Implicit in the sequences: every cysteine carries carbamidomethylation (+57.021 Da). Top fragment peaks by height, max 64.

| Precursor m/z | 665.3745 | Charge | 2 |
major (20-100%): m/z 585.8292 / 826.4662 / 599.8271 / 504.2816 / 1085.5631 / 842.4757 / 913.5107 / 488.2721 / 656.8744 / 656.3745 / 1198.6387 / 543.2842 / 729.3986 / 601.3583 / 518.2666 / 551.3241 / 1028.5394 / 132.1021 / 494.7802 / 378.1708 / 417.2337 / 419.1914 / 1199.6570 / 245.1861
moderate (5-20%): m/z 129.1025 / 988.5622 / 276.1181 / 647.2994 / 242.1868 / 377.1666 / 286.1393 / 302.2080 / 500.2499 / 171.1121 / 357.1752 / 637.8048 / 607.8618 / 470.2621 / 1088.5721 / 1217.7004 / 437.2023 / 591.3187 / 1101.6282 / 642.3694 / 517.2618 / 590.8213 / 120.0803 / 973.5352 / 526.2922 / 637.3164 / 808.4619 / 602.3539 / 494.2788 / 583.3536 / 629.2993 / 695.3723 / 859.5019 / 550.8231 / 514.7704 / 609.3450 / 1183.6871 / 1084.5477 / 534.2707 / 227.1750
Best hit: IKDFPQLADGLL
Assignment confidence: 99%
PTMs: none
Molecular formula: C62H100N14O18
Monoisotopic mass: 1328.7340 Da
Intensity explained: 64%
Bond coverage: 9 of 11
Stretches of unproven order: I1-K2, P5-Q6
Assignments: 826.47 y8+, 599.83 b11++, 504.28 b4+, 1085.56 b10+, 842.48 b7+, 913.51 b8+, 488.27 y5+, 656.87 parent-H2O++ isotope, 656.37 parent-H2O++, 1198.64 b11+, 543.28 b10++, 729.40 b6+, 601.36 y6+, 1028.54 b9+, 132.10 y1+, 417.23 y4+, 245.19 y2+, 242.19 b2+, 286.14 int. DGL, 302.21 y3+, 171.11 int. GL, 357.18 int. LADG, 470.26 y5-H2O+, 1088.57 y10+, 591.32 b11-NH3++, 590.82 b11-H2O++, 120.08 immonium F, 973.54 y9+, 808.46 y8-H2O+, 514.77 b9++, 227.18 y2-H2O+

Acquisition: Fragmentation: HCD. Origin: chemical peptide synthesis.